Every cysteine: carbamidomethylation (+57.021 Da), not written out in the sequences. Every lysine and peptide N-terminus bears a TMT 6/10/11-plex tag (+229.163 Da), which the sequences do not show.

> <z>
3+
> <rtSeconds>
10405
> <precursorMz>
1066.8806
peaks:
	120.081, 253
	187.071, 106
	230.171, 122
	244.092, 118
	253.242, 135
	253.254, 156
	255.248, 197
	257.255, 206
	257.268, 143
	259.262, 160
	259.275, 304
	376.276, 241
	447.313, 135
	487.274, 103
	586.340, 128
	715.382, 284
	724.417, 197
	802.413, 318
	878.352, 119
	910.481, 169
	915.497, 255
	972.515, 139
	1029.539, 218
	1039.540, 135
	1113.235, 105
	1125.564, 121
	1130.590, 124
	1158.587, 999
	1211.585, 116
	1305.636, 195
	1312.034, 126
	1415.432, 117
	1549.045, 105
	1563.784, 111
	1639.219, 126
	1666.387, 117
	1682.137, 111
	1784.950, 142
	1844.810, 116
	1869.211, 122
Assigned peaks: 376.276 (y(1)) | 447.313 (y(2)) | 724.417 (y(5)) | 910.481 (y(7)) | 1125.564 (y(10)) | 487.274 (b(2)) | 586.340 (b(3)) | 715.382 (b(4)) | 802.413 (b(5)) | 915.497 (b(6)) | 972.515 (b(7)) | 1029.539 (b(8)) | 1158.587 (b(9)) | 1130.590 (a(9)) | 187.071 (int GE) | 244.092 (int GGE) | 120.081 (imm F) | 230.171 (whole tag)
Putative peptide: EQVESLGGEFLEVGIQESGAGEGGYAK
Confidence: 0.99
Other candidates: -
Bond coverage: 13 of 26 | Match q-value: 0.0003 | From protein: NAD(P) transhydrogenase, mitochondrial (MGAL_10B079845, A0A8B6HSX3) | Species: Mytilus galloprovincialis

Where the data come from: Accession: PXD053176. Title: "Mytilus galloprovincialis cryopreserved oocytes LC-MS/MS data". Origin (species): Mytilus galloprovincialis. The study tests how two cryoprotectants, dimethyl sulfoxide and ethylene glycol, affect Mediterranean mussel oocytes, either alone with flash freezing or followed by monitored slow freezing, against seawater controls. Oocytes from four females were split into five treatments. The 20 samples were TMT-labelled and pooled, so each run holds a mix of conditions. The sample: material: oocytes; multiplexed conditions: seawater control, DMSO 1.5 M, ethylene glycol 1.5 M, each cryoprotectant with flash freezing or monitored slow freezing; fraction: 3. Enzyme: trypsin. Spectrometer: LTQ Orbitrap Elite.